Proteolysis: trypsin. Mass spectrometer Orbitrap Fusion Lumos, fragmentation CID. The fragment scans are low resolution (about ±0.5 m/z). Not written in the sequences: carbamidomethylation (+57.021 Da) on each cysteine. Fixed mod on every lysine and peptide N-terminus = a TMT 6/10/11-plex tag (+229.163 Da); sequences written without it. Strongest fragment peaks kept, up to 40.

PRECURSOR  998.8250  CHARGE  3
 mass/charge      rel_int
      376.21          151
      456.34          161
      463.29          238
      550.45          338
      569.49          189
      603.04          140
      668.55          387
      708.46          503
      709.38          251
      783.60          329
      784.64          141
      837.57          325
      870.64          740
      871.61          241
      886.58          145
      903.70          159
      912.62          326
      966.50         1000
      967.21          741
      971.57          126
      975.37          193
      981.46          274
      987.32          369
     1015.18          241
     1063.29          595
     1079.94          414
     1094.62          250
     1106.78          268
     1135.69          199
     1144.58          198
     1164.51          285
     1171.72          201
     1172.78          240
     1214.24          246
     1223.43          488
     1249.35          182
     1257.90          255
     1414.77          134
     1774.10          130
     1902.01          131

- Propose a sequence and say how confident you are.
  ILLVDSPGM(ox)GNADDEQQEEGTSSK
Probability: 99%

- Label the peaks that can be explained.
  376.21 is y(1) | 463.29 is y(2) | 550.45 is y(3) | 708.46 is y(5) | 837.57 is y(6) | 966.50 is y(7) | 1094.62 is y(8) | 912.62 is y(15)^2 | 1063.29 is y(18)^2 | 1106.78 is y(19)^2 | 456.34 is b(2) | 569.49 is b(3) | 668.55 is b(4) | 783.60 is b(5) | 870.64 is b(6) | 1171.72 is b(9) | 1015.18 is b(17)^2 | 1079.94 is b(18)^2 | 1172.78 is b(20)^2 | 1223.43 is b(21)^2 | 903.70 is y(15)-H2O^2 | 1257.90 is b(22)-H2O^2 | 709.38 is y(5) iso1 | 784.64 is b(5) iso1 | 871.61 is b(6) iso1

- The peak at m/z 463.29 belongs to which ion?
  m/z 463.29 is labelled y(2), which refers to the last 2 residues (SK), charge 1+.

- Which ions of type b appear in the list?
  b2, b3, b4, b5, b6, b9, b17, b18, b20 and b21.

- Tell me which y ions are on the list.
  y1, y2, y3, y5, y6, y7, y8, y15, y18 and y19.

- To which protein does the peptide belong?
  General transcription factor 3C polypeptide 4 (GTF3C4, Q9UKN8), residues 606 to 629.